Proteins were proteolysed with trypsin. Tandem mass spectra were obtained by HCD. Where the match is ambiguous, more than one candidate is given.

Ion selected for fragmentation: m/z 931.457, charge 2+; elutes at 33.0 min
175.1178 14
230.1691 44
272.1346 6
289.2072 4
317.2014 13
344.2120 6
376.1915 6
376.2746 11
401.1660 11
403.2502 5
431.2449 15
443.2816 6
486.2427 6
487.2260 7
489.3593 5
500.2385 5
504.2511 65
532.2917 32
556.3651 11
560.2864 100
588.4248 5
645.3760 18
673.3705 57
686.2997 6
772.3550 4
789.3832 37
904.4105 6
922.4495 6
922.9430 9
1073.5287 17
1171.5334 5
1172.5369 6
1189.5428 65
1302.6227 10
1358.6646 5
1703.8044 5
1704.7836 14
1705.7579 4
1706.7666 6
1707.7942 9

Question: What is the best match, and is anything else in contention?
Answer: {"[TMT6plex]-SNEIPSTDVADQSNR": "confident, 99%"}

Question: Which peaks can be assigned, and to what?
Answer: y1 at 175.1178, intact tag at 230.1691, y2-NH3 at 272.1346, a1 at 289.2072, b1 at 317.2014, y3 at 376.1915, internal PSTD at 401.1660, a2 at 403.2502, b2 at 431.2449, y4-H2O at 486.2427, y4-NH3 at 487.2260, y4 at 504.2511, a3 at 532.2917, b3 at 560.2864, a4 at 645.3760, b4 at 673.3705, y7-NH3 at 772.3550, y7 at 789.3832, y8 at 904.4105, precursor-H2O^2 at 922.4495, precursor-NH3^2 at 922.9430, b8 at 1073.5287, y11-H2O at 1171.5334, y11-H2O+i at 1172.5369, y11 at 1189.5428, y12 at 1302.6227, b11 at 1358.6646

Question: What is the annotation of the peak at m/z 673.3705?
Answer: m/z 673.3705, ion b4, the first 4 residues (SNEI), charge 1+.

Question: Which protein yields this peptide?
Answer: BDNF/NT-3 growth factors receptor (Ntrk2, P15209, Mus musculus), residues 413 to 427.

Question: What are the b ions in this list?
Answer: b1, b2, b3, b4, b8 and b11.